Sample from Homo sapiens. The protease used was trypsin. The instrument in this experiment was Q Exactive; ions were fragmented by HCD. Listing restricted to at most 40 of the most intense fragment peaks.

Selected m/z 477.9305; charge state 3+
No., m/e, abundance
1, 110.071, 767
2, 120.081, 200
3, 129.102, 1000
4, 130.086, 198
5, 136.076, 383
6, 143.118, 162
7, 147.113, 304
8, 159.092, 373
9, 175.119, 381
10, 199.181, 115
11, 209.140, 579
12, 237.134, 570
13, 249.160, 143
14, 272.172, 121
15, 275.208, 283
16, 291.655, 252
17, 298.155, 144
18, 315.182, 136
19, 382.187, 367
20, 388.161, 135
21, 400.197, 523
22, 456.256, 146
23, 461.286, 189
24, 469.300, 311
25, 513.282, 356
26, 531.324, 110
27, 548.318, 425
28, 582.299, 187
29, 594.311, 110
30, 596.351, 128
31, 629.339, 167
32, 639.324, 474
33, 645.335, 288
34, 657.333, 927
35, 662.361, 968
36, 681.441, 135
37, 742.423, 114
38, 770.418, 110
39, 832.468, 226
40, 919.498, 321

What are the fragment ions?
110.071 imm H
129.102 y1-H2O
130.086 y1-NH3
136.076 imm Y
147.113 y1
159.092 imm W
209.140 a2
237.134 b2
275.208 y2
291.655 b5-H2O^2
315.182 internal WK
382.187 b3-H2O
388.161 internal NSW
400.197 b3
461.286 y3
513.282 b4
548.318 y4
582.299 b5-H2O
629.339 a6
639.324 b6-H2O
645.335 y5-NH3
657.333 b6
662.361 y5
742.423 a7
770.418 b7
832.468 y7
919.498 y8

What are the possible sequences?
{"HVYLSGINSWKK": 0.99}

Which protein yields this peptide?
Carnitine O-palmitoyltransferase 1, muscle isoform (CPT1B, Q92523), residues 30 to 41.

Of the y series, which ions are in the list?
y1, y2, y3, y4, y5, y7 and y8.

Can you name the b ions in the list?
b2, b3, b4, b6 and b7.

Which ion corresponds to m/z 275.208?
m/z 275.208 is due to y2, that is, the last 2 residues (KK), charge 1+.